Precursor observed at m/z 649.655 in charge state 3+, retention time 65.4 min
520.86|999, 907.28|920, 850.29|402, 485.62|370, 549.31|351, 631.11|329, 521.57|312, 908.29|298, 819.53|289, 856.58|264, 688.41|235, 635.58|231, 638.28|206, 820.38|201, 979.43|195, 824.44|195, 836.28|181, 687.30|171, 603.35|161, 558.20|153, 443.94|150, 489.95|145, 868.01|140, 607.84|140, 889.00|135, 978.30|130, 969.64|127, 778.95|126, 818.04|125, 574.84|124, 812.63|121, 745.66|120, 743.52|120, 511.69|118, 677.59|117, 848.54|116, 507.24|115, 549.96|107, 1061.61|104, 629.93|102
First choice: (+42.01)-M(+15.99)WTFLGIATFTYFYK (toss-up)
Measured neutral mass: 1945.943 Da
Fragment ions:
| m/z | ion |
|---|---|
| 520.86 | y8 2+ |
| 907.28 | b7 |
| 485.62 | y7 2+ |
| 908.29 | b7 isotope |
| 819.53 | b13 2+ |
| 603.35 | y4-NH3 |
| 489.95 | b8 2+ |
| 978.30 | b8 |
| 969.64 | y7 |

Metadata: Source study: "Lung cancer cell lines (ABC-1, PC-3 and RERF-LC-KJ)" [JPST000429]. Sampled organism(s): Homo sapiens. Recorded for this sample: strain: ABC-1; material: cells; health: lung adenocarcinoma. Protein digestion was performed with trypsin. Setup: LTQ Orbitrap, CID. MS2 resolution: low (0.5 m/z tolerance).